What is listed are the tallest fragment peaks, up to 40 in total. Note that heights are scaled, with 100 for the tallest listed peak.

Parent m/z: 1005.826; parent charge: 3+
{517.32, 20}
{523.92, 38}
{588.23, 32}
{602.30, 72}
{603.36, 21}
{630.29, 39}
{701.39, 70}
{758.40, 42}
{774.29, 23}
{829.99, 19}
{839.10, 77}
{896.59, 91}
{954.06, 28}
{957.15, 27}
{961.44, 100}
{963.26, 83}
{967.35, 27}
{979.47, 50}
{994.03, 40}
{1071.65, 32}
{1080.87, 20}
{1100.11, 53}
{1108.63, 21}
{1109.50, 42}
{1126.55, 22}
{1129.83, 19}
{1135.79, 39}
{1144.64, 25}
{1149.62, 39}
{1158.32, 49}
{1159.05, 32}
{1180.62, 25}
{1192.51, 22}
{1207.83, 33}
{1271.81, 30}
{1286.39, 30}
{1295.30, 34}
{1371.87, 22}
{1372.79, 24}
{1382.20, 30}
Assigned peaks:
y3 +PEK(tmt) 602.30
y5^2 +SK(tmt) 523.92
y9^2 774.29
y10^2 +E 839.10
y11^2 +D 896.59
y12^2 +D 954.06
y14^2 +S(ph)S 1080.87
y15^2 +P 1129.83
b3 +(tmt)-VST 517.32
b4 +L 630.29
b5 +A 701.39
b6 +G 758.40
b9 +PS(ph)S 1109.50
b18^2 1207.83
y10-18^2 829.99
y17-98^2 1144.64
y20-98^2 1295.30
b10-98 1126.55
b18-98^2 1159.05
b20-98^2 1271.81
y3 isotope 603.36
Suggested sequence: (tmt)-VSTLAGPS(ph)SDDENEEESK(tmt)PEK(tmt) [weak, 50%]; (tmt)-VSTLAGPSS(ph)DDENEEESK(tmt)PEK(tmt) [weak, 50%]
Source protein: E3 ubiquitin-protein ligase HECTD1 (HECTD1, Q9ULT8); Observed mass: 3014.456 Da

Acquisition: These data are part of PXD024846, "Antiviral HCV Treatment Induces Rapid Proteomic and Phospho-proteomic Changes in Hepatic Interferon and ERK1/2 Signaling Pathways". The material is from Homo sapiens. The sample: material: liver biopsy; clinical group: chronic hepatitis C virus infection; treatment: before and after direct-acting antiviral therapy mixed in TMT plex. Analysis was carried out on Orbitrap Fusion. The fragment scans are low resolution (about ±0.5 m/z).